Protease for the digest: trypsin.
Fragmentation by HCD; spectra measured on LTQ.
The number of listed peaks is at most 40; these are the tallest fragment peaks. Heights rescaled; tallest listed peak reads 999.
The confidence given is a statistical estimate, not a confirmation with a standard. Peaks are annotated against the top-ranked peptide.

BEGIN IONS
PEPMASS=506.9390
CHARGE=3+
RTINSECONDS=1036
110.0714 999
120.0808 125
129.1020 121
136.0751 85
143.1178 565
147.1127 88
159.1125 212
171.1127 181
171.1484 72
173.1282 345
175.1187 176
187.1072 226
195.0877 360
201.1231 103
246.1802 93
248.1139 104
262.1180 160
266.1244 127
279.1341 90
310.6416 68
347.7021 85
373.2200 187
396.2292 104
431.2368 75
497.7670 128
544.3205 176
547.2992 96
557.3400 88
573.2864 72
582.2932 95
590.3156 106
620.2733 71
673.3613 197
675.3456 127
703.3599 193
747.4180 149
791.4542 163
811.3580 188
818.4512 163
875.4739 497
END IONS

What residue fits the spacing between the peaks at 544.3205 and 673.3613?
A gap of 129.0408 fits glutamate (E), residue mass 129.0426.

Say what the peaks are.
{"y1 +R": 175.12, "y3 +QQ": 431.24, "y4 +L": 544.32, "y5 +E": 673.36, "y9^2+": 590.32, "y11^2+ +PE": 703.36, "immonium H": 110.07}

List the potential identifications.
LPEHQQIELQQR (confidence 0.99)
Apparently also in the isolation window: HGASIAIMGR [z=2] - b2 195.09, b3 266.12, y5 547.30, y7 747.42, y8 818.45, y9 875.47